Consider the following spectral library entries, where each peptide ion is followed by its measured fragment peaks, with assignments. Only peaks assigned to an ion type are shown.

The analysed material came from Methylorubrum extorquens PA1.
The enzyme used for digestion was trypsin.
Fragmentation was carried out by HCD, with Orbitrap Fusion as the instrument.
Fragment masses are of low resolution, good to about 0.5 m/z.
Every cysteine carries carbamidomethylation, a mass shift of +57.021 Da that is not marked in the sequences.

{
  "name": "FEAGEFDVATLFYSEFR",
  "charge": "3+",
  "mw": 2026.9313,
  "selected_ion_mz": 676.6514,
  "Mz": [1133.7, 1063.6, 1062.6, 1049.6, 895.5, 849.5, 848.5, 796.4, 702.3, 701.4, 683.4, 538.3, 534.4, 483.8, 451.4, 348.2, 322.3, 175.2, 136.1, 120.2],
  "rel": [0.20, 0.10, 0.23, 0.10, 0.09, 0.15, 1.00, 0.31, 0.27, 1.00, 0.11, 0.49, 0.31, 0.17, 0.10, 0.15, 0.50, 0.30, 0.23, 0.90],
  "ion": ["y9", "y8 isotope", "y8", "b10-18", "b8", "y6 isotope", "y6", "b7", "y5 isotope", "y5", "y5-18", "y4", "b10^2", "b9^2", "y3", "b3", "y2", "y1", "Imm-Y", "Imm-F"]
}
Posterior probability: 0.99

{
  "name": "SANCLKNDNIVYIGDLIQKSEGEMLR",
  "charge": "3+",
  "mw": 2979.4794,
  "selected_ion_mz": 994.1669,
  "Mz": [1475.7, 1230.6, 1229.5, 1218.0, 1188.5, 1154.3, 1130.6, 1077.5, 1060.5, 941.7, 903.8, 876.6, 821.4, 788.1, 738.8, 697.0, 674.4, 136.2],
  "rel": [0.38, 0.27, 0.39, 1.00, 0.37, 0.68, 0.28, 0.70, 0.26, 0.60, 0.43, 0.23, 0.97, 0.44, 0.33, 0.32, 0.23, 0.44],
  "ion": ["y13", "b11 isotope", "b11", "y21^2", "b21^2", "y20^2", "b10", "y9", "y9-17", "y24^3", "y23^3", "y15^2", "y7", "b7", "y13^2", "b12^2", "b6", "Imm-Y"]
}
Posterior probability: 0.99